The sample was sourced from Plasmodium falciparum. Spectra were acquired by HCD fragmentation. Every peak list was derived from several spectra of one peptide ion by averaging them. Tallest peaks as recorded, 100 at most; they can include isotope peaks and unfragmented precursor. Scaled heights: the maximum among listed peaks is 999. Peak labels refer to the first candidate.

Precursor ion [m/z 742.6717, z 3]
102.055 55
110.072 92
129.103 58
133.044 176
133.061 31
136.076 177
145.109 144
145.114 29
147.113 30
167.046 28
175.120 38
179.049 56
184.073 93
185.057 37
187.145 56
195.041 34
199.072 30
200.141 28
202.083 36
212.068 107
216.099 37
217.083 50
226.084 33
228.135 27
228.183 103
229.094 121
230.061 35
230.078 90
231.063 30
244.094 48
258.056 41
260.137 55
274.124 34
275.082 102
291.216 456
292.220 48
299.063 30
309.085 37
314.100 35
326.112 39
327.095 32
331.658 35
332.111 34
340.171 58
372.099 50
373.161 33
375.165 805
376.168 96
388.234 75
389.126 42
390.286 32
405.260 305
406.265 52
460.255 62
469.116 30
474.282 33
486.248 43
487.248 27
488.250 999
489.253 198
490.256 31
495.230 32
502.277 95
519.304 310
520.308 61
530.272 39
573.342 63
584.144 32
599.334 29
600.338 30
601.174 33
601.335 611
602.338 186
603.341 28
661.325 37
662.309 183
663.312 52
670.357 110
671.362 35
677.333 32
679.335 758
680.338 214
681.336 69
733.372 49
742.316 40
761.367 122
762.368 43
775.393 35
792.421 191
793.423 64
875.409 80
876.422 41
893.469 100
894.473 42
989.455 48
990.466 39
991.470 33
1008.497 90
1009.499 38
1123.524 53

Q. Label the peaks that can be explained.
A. 291.216 y1, 405.260 y2, 519.304 y3, 679.335 y4, 340.171 y4^2, 792.421 y5, 893.469 y6, 1008.497 y7, 1123.524 y8, 260.137 b1, 375.165 b2, 488.250 b3, 601.335 b4, 761.367 b5, 875.409 b6, 989.455 b7, 388.234 y2-NH3, 502.277 y3-NH3, 661.325 y4-H2O, 662.309 y4-NH3, 331.658 y4-NH3^2, 775.393 y5-NH3, 460.255 a3, 573.342 a4, 733.372 a5, 199.072 internal DT-H2O, 202.083 internal ND-CO, 217.083 internal DT, 229.094 internal NN, 230.078 internal ND, 231.063 internal DD, 274.124 internal IC[Carbamidomethyl], 275.082 internal C[Carbamidomethyl]N, 314.100 internal DDT-H2O, 332.111 internal DDT, 389.126 internal C[Carbamidomethyl]NN, 133.044 immonium C(cam), 145.109 whole tag, 292.220 y1 isotope, 376.168 b2 isotope, 406.265 y2 isotope, 489.253 b3 isotope, 490.256 b3 2nd isotope, 520.308 y3 isotope, 602.338 b4 isotope, 603.341 b4 2nd isotope, 663.312 y4-NH3 isotope, 680.338 y4 isotope, 681.336 y4 2nd isotope, 762.368 b5 isotope, 793.423 y5 isotope, 876.422 b6 isotope, 894.473 y6 isotope, 990.466 b7 isotope, 991.470 b7 2nd isotope, 1009.499 y7 isotope

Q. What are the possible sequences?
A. [iTRAQ4plex]-DDIIC[Carbamidomethyl]NNNDDTIC[Carbamidomethyl]NNK[iTRAQ4plex] - 0.99